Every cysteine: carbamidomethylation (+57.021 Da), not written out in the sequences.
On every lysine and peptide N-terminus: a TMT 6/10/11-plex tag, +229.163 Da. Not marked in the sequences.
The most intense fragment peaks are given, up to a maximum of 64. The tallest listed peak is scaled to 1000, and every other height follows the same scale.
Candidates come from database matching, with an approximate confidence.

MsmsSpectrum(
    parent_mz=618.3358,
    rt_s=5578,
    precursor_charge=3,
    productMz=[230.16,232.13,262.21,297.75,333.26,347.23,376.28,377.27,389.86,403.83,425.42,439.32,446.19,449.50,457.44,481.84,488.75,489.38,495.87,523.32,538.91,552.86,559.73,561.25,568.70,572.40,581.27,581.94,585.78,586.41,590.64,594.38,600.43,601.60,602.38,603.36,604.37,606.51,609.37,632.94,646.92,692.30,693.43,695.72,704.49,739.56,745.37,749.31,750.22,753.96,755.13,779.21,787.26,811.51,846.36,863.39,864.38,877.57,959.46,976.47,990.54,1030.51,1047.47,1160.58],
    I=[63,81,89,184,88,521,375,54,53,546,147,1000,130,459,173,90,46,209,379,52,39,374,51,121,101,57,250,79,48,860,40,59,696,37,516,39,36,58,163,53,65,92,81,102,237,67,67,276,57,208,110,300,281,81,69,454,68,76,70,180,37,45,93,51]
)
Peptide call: VGHAVLAINGMDVN(deam)GR
Certainty: fairly confident, 95%
Mods: deamidation on N14 | Elemental formula: C76[13C]4H134N23[15N]O24S | Monoisotopic mass: 1851.9828 Da | Share of listed intensity explained: 52% | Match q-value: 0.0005 | Source protein: Trafficking protein particle complex subunit 4 (TRAPPC4, Q9Y296) | Location: 59-74 | Organism: Homo sapiens | Neutral mass: 1851.986 Da
Peak assignments: 232.13 = y(2); 262.21 = b(3)(2+); 297.75 = b(4)(2+); 347.23 = y(3); 403.83 = b(6)(2+); 439.32 = b(7)(2+); 446.19 = y(4); 488.75 = y(9)(2+); 495.87 = b(8)(2+); 523.32 = b(3); 552.86 = b(9)(2+); 561.25 = y(5); 581.27 = b(10)(2+) or y(11)(2+); 594.38 = b(4); 646.92 = b(11)(2+); 692.30 = y(6); 704.49 = b(12)(2+); 749.31 = y(7); 750.22 = y(7)+i; 753.96 = b(13)(2+) or y(15)-H2O(2+); 811.51 = b(14)(2+); 846.36 = y(8)-NH3; 863.39 = y(8); 864.38 = y(8)+i; 877.57 = b(7); 959.46 = y(9)-NH3; 976.47 = y(9); 990.54 = b(8); 1030.51 = y(10)-NH3; 1047.47 = y(10); 1160.58 = y(11)

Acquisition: Source species: Homo sapiens. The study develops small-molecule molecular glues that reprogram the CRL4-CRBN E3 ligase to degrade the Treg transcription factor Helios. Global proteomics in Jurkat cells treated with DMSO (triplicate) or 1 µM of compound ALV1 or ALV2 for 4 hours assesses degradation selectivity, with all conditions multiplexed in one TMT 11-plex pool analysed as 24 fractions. Cleaved with trypsin. The measurements used Orbitrap Fusion Lumos as the mass spectrometer and CID for fragmentation. MS2 resolution: low (0.5 m/z tolerance).